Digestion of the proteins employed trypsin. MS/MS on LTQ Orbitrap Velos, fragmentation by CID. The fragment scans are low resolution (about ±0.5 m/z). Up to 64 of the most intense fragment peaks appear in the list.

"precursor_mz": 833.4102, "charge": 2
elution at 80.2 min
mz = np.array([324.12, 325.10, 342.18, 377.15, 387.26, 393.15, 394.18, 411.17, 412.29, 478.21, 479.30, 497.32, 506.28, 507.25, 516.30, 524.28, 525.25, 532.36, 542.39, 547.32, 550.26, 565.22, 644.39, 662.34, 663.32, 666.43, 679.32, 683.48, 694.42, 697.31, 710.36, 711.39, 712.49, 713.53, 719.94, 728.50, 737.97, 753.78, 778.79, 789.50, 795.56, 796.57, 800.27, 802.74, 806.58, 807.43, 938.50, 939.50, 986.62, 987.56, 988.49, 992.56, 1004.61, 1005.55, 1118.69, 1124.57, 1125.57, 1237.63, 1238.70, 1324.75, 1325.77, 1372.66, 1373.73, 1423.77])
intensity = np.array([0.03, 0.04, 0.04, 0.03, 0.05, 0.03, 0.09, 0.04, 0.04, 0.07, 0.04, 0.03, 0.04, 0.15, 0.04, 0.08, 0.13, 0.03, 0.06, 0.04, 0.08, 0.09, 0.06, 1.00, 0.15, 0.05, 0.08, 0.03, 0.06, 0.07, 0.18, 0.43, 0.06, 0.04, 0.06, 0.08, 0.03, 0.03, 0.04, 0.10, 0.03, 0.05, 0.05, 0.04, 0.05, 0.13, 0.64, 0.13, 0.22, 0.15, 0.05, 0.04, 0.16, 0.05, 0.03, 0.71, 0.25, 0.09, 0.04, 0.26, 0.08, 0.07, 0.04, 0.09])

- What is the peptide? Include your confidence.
  QNVSLWIYPSSDEK
Match probability: 0.99

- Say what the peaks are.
  324.12,b3-H2O
325.10,b3-NH3
342.18,b3
411.17,b4-H2O
478.21,y4
524.28,b5-H2O
525.25,b5-NH3
542.39,b5
547.32,y5-H2O
565.22,y5
644.39,y6-H2O
662.34,y6
663.32,y6 isotope
710.36,b6-H2O
711.39,b6-NH3
728.50,b6
807.43,y7-H2O
938.50,y8
939.50,y8 isotope
986.62,b8-H2O
1004.61,b8
1005.55,b8 isotope
1124.57,y9
1125.57,y9 isotope
1237.63,y10
1238.70,y10 isotope
1324.75,y11
1325.77,y11 isotope
1372.66,b12-H2O
1423.77,y12

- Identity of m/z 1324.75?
  The ion at m/z 1324.75 is y11, corresponding to the last 11 residues (SLWIYPSSDEK), charge 1+.

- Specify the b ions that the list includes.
  b3, b5, b6 and b8.

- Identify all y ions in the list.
  y4, y5, y6, y8, y9, y10, y11 and y12.

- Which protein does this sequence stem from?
  ATP synthase gamma chain (mhp480, Q600H5, Mesomycoplasma hyopneumoniae), residues 76 to 89.